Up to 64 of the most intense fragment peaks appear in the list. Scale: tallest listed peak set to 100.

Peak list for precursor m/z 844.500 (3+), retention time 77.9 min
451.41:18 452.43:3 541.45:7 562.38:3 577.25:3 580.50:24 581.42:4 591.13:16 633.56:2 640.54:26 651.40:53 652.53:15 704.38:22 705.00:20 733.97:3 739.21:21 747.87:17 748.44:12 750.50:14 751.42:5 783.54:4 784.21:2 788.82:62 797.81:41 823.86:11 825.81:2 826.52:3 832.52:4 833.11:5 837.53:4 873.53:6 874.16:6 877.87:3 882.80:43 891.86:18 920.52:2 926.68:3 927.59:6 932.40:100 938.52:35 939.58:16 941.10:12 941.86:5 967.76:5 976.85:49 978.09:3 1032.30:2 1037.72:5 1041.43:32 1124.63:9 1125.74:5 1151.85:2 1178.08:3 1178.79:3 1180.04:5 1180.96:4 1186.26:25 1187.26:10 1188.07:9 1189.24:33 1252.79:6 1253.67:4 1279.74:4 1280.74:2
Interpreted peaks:
mz,ion
451.41,y1
580.50,y2
651.40,y3
750.50,y4
837.53,y5
938.52,y6
1037.72,y7
1124.63,y8
1252.79,y9
541.45,b4++
591.13,b5++
1279.74,b6
640.54,b6++
704.38,b7++
747.87,b8++
797.81,b9++
891.86,b11++
941.10,b12++
976.85,b13++
1041.43,b14++
562.38,y2-H2O
920.52,y6-H2O
739.21,b8-H2O++
882.80,b11-H2O++
452.43,y1 isotope
581.42,y2 isotope
652.53,y3 isotope
751.42,y4 isotope
1125.74,y8 isotope
1253.67,y9 isotope
1280.74,b6 isotope
Suggested sequence: [+304.2071]-TK[+304.2071]ENVVQSVTSVAEK[+304.2071]
Match confidence: 99%
Modifications: a TMTpro tag on the N-terminus, a TMTpro tag on K2 and a TMTpro tag on K15
Chemical formula: C92[13C]21H194N22[15N]6O35
Theoretical neutral mass: 2530.4788 Da
Intensity explained: 58%
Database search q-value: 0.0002
Protein match: Gamma-synuclein (Sncg, Q9Z0F7)
Species: Mus musculus
Order taken from the database: T1-N4

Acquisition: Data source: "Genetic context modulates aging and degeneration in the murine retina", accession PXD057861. Organism(s): Mus musculus. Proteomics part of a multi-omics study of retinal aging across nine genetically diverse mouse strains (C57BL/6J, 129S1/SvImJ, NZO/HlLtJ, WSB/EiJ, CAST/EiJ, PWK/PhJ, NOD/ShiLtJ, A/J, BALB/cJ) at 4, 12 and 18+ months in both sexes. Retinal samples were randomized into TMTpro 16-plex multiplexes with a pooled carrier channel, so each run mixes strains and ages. Recorded for this sample: material: retina; mixed conditions: nine mouse strains at 4, 12 and 18 months, both sexes, plus pooled carrier channel. Digestion of the proteins employed trypsin. Fragmentation was carried out by CID, with Orbitrap Eclipse as the instrument. Fragment m/z values are accurate only to about 0.5.